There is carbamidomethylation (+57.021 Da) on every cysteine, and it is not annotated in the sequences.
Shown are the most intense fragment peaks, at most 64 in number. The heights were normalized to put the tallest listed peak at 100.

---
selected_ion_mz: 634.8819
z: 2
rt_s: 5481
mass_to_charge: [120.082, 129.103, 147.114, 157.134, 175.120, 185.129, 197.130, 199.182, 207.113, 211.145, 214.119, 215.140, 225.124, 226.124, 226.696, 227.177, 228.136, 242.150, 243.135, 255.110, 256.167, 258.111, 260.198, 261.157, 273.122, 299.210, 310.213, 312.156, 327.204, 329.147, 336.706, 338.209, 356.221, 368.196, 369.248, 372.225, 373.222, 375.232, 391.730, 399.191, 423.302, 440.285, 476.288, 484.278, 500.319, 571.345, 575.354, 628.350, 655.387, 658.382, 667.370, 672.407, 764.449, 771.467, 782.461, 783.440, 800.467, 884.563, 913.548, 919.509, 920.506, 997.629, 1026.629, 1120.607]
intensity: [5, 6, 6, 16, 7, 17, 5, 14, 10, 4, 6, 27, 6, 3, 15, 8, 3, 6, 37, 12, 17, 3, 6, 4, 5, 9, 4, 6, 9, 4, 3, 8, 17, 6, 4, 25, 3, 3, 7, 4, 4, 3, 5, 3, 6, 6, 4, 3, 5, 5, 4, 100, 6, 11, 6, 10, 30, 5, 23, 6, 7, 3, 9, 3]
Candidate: ELLLQPVTISR, 99%
Mods: none; Chemical formula: C57H101N15O17; Theoretical neutral mass: 1267.7500 Da; Intensity explained: 54%; Source protein: Actin-related protein 2/3 complex subunit 4 (ARPC4, P59998); Location: 45-55; Organism: Homo sapiens
Fragment annotation: 175.120 y1+, 375.232 y3+, 476.288 y4+, 575.354 y5+, 672.407 y6+, 336.706 y6++, 800.467 y7+, 913.548 y8+, 1026.629 y9+, 243.135 b2+, 356.221 b3+, 655.387 y6-NH3+, 782.461 y7-H2O+, 783.440 y7-NH3+, 391.730 y7-H2O++, 225.124 b2-H2O+, 338.209 b3-H2O+, 215.140 a2+, 197.130 internal-PV, 199.182 internal-LL-CO, 227.177 internal-LL, 242.150 internal-LQ
Probable co-eluting peptide: NGTLILSPVDIK (2+), giving 147.114 y1+, 260.198 y2+, 273.122 b3+, 571.345 y5+, 658.382 y6+, 771.467 y7+, 997.629 y9+

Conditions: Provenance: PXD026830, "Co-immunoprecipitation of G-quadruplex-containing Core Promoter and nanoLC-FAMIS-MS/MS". The sample was obtained from Homo sapiens. The study asks how G-quadruplex structures in core promoter DNA influence transcription by identifying nuclear proteins that bind a biotin-labeled G4-forming core promoter DNA. Pull-downs with HEK293T nuclear extract were done with or without the G4-stabilizing ligand TMPyP4 (20 µM). Conditions of this sample: strain: HEK293T; material: nuclear extract; extract: pull-down with biotinylated G4-containing core promoter DNA; treatment: TMPyP4; dose: 20 µM. The proteins underwent trypsin digestion. The instrument in this experiment was Orbitrap Exploris 480; ions were fragmented by HCD.